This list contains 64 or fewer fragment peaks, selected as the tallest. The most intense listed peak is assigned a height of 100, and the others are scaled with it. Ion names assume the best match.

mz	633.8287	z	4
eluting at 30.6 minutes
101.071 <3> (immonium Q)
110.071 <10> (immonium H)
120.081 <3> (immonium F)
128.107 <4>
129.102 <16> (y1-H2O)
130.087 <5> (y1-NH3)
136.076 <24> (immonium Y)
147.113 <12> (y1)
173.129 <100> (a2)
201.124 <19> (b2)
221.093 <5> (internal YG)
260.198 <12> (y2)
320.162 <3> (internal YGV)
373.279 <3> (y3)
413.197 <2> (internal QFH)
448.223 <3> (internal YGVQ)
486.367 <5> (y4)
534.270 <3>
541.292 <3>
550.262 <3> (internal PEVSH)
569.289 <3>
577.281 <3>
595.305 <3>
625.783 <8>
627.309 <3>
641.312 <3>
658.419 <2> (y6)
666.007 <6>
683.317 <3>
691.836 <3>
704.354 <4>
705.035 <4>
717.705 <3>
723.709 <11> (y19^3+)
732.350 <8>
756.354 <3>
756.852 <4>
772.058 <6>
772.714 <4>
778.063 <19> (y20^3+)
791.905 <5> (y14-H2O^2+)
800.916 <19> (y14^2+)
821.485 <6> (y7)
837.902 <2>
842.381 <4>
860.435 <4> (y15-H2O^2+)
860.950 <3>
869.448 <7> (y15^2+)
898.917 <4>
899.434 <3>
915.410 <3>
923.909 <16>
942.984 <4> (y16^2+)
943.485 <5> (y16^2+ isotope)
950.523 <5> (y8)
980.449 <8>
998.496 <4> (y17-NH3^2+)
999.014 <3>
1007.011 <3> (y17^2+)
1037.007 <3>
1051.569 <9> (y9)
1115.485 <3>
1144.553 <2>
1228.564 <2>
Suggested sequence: SIYGVQFHPEVSHTEYGDIILK (confidence 0.99)
Modified residues: none
Elemental formula: C117H174N28O35
Calculated mass: 2531.2696 Da
Matched intensity: 71%
Bond coverage: 14 of 21
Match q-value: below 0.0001
Protein match: GMP synthase [glutamine-hydrolyzing] subunit A (guaAA, Q6LXA7)
Residues the ladder does not order: S1-I2, G4-V5, P9-H13, G17-D18

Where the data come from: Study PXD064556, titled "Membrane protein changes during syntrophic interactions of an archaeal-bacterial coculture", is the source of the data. The study's record names Nitratidesulfovibrio vulgaris str. Hildenborough and Methanococcus maripaludis S2. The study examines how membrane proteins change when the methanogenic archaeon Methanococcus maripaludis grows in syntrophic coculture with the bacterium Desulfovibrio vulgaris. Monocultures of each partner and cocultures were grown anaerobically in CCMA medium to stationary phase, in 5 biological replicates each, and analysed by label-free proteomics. The protease here was trypsin. Tandem mass spectra were obtained on Orbitrap Exploris 480 by means of HCD fragmentation.